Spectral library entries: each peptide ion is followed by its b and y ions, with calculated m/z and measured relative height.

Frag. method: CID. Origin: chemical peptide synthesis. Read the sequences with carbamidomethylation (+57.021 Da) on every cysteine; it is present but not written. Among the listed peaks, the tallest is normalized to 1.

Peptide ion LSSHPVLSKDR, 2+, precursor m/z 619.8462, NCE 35
- [175.119, 0.022] = y1
- [201.123, 0.013] = b2
- [288.155, 0.003] = b3
- [290.146, 0.015] = y2
- [311.171, 0.005] = b6++
- [359.216, 0.006] = y6++
- [407.743, 0.112] = y7++
- [411.229, 0.004] = b8++
- [418.241, 0.020] = y3
- [425.214, 0.183] = b4
- [475.277, 0.007] = b9++
- [476.272, 0.142] = y8++
- [505.273, 0.076] = y4
- [519.788, 0.189] = y9++
- [522.267, 0.028] = b5
- [563.304, 0.081] = y10++
- [621.336, 0.003] = b6
- [717.425, 0.042] = y6
- [734.420, 0.041] = b7
- [814.478, 1.000] = y7
- [821.452, 0.014] = b8
- [949.547, 0.021] = b9
- [951.537, 0.025] = y8
- [1038.569, 0.029] = y9
- [1064.573, 0.109] = b10
- [1125.601, 0.003] = y10

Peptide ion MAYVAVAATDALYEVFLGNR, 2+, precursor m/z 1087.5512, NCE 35
- [346.183, 0.176] = y3
- [366.148, 0.094] = b3
- [459.267, 0.435] = y4
- [465.217, 0.036] = b4
- [536.254, 0.285] = b5
- [591.319, 0.104] = y10++
- [606.336, 0.867] = y5
- [635.322, 0.228] = b6
- [699.357, 0.144] = y12++
- [705.404, 0.383] = y6
- [706.359, 0.422] = b7
- [770.394, 0.356] = y14++
- [777.396, 0.504] = b8
- [819.928, 0.109] = y15++
- [834.447, 0.906] = y7
- [855.446, 0.080] = y16++
- [878.444, 0.191] = b9
- [904.981, 0.307] = y17++
- [986.512, 0.194] = y18++
- [993.471, 0.245] = b10
- [997.510, 1.000] = y8
- [1022.031, 0.127] = y19++
- [1110.594, 0.596] = y9
- [1177.592, 0.422] = b12
- [1181.631, 0.555] = y10
- [1296.658, 0.549] = y11
- [1340.656, 0.276] = b13
- [1397.706, 0.438] = y12
- [1468.743, 0.605] = y13
- [1469.698, 0.717] = b14
- [1539.780, 0.312] = y14
- [1568.766, 0.362] = b15
- [1638.849, 0.087] = y15
- [1709.886, 0.088] = y16
- [1715.835, 0.217] = b16
- [1828.919, 0.183] = b17
- [1885.940, 0.141] = b18

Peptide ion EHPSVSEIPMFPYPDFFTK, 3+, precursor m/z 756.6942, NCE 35
- [226.100, 0.001] = b4++
- [248.160, 0.006] = y2
- [267.109, 0.011] = b2
- [319.151, 0.001] = b6++
- [329.166, 0.003] = y5++
- [364.162, 0.002] = b3
- [377.692, 0.024] = y6++
- [383.672, 0.006] = b7++
- [395.229, 0.021] = y3
- [440.214, 0.041] = b8++
- [451.194, 0.001] = b4
- [459.224, 0.009] = y7++
- [488.740, 0.118] = b9++
- [507.750, 0.298] = y8++
- [542.297, 0.070] = y4
- [550.262, 0.019] = b5
- [554.261, 0.130] = b10++
- [581.284, 0.179] = y9++
- [627.795, 0.442] = b11++
- [637.294, 0.008] = b6
- [646.805, 0.010] = y10++
- [657.324, 0.010] = y5
- [676.321, 0.064] = b12++
- [695.331, 1.000] = y11++
- [757.853, 0.001] = b13++
- [766.337, 0.053] = b7
- [806.379, 0.006] = b14++
- [816.394, 0.002] = y13++
- [859.910, 0.006] = y14++
- [863.893, 0.019] = b15++
- [879.421, 0.557] = b8
- [909.445, 0.006] = y15++
- [917.440, 0.065] = y7
- [952.961, 0.001] = y16++
- [976.473, 0.027] = b9
- [1001.487, 0.027] = y17++
- [1014.493, 0.938] = y8
- [1070.016, 0.002] = y18++
- [1107.514, 0.156] = b10
- [1161.562, 0.083] = y9
- [1254.582, 0.163] = b11
- [1292.602, 0.018] = y10
- [1351.635, 0.001] = b12
- [1389.655, 0.042] = y11
- [1514.698, 0.003] = b13